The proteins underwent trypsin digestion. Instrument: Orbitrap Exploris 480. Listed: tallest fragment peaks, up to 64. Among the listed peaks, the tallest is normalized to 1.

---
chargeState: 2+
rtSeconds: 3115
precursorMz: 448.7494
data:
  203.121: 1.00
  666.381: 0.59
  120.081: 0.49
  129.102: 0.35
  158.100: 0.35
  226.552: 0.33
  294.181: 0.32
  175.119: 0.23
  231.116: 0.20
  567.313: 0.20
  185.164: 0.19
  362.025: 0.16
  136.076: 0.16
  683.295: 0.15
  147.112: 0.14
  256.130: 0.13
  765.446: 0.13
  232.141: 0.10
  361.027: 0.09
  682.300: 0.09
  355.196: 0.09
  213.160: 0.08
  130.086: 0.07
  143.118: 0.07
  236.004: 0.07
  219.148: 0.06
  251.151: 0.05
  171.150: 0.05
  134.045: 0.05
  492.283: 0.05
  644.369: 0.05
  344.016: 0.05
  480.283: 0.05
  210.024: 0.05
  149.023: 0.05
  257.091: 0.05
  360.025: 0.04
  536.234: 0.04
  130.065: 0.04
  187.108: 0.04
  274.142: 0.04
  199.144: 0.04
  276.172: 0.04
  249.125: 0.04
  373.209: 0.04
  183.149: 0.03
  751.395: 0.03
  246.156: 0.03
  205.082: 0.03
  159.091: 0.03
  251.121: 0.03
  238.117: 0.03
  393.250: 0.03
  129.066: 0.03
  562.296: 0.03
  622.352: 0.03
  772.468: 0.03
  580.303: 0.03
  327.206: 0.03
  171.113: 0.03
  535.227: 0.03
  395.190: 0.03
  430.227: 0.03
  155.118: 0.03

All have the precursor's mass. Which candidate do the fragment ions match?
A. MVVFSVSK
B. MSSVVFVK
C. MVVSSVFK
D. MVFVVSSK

Final answer: C, MVVSSVFK. Ion matches (b and y): 5 for A, 3 for B, 8 for C and 4 for D.

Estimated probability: 99%
Peak assignments: 120.081: imm(F), 129.102: y1-H2O, 130.086: y1-NH3, 147.112: y1, 171.150: int. VV-CO, 187.108: int. VS, 199.144: int. VV, 203.121: a2, 231.116: b2, 256.130: int. VSS-H2O, 274.142: int. VSS, 276.172: y2-H2O, 294.181: y2, 373.209: int. VVSS, 393.250: y3, 480.283: y4, 567.313: y5, 666.381: y6, 765.446: y7